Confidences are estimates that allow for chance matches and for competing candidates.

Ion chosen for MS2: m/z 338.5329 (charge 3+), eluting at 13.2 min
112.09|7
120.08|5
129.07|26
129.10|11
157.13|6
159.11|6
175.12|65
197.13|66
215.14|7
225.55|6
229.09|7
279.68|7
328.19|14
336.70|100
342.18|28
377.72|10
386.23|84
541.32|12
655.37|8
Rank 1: EIVNNIRR
Confidence: 0.99
Next best: none
PTMs: none | Elemental formula: C42H76N16O13 | Backbone bonds with an ion: 4 of 7 | Protein: DNA topoisomerase 2-alpha (TOP2A, P11388) | Protein positions: 871-878 | Species: Homo sapiens
Peaks accounted for: [(336.70, "y(5)++"), (386.23, "y(6)++"), (175.12, "y(1)"), (328.19, "y(5)-NH3++"), (541.32, "y(4)-NH3"), (377.72, "y(6)-NH3++"), (655.37, "y(5)-NH3"), (112.09, "imm R-NH3"), (229.09, "int(NN)"), (215.14, "a(2)"), (279.68, "y(4)++")]

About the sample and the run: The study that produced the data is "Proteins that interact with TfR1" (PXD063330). The material is from Homo sapiens. Sample conditions: material: cell lysate immunoprecipitate; genotype: stable Flag-TfR1 expression; treatment: anti-Flag pull-down (bait Flag-TfR1); extract: anti-Flag immunoprecipitation, gel-excised tryptic digest. Proteins were cut into peptides with trypsin. The mass spectrometer used was Q Exactive, with HCD as the fragmentation method.